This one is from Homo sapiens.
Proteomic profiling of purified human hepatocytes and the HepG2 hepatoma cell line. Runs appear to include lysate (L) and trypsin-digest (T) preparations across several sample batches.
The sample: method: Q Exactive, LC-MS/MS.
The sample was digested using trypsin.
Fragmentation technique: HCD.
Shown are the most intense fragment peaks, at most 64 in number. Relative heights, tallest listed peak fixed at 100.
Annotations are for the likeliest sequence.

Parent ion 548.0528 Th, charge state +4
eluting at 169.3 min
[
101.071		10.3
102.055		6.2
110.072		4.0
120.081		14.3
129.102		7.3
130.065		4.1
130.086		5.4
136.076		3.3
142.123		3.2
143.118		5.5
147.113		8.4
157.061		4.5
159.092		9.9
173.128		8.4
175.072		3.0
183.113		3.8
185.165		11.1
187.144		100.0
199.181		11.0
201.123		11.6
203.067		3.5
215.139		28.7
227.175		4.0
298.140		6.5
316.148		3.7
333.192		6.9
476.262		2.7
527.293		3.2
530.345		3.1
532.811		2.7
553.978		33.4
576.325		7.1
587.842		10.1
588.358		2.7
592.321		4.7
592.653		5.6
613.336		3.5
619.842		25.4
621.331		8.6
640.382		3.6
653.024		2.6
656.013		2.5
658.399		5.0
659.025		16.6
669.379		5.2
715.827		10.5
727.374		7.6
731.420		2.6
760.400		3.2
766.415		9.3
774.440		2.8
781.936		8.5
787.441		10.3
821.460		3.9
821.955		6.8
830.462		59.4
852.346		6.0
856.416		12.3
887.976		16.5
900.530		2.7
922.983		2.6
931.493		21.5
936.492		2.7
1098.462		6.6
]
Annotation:
- y1 +K, 147.11
- y4 +LRN, 530.35
- y5 +Q, 658.40
- y6 +E, 787.44
- y7 +I, 900.53
- y11++, 731.42
- y12++ +T, 781.94
- y13++ +P, 830.46
- y13+++, 553.98
- y14++ +D, 887.98
- y14+++, 592.32
- y15++ +S, 931.49
- y15+++, 621.33
- y16+++ +L, 659.03
- b2 +TL, 215.14
- y1-H2O, 129.10
- y1-NH3, 130.09
- y13-H2O++, 821.46
- y13-NH3++, 821.96
- y15-NH3++, 922.98
- a2, 187.14
- internal LS-CO, 173.13
- internal SD-CO, 175.07
- internal LS-H2O, 183.11
- internal LL-CO, 199.18
- internal LS, 201.12
- internal SD, 203.07
- internal LL, 227.18
- internal LSD-H2O, 298.14
- internal LSD, 316.15
- internal EQLR, 527.29
- internal PTYREL, 760.40
- immonium Q, 101.07
- immonium E, 102.06
- immonium Y, 136.08
- y14+++ isotope, 592.65
Peptide candidates: {"TLLSDPTYRELIEQLRNK": "99%"}
Calculated mass: 2188.1852 Da
Precursor mass error: -1.4 ppm
Share of listed intensity explained: 70%
Protein match: Stress-induced-phosphoprotein 1 (STIP1, P31948)
Protein positions: 145-162
Observed mass: 2188.182 Da
Stretches of unproven order: T1-L2, Y8-L11, L15-N17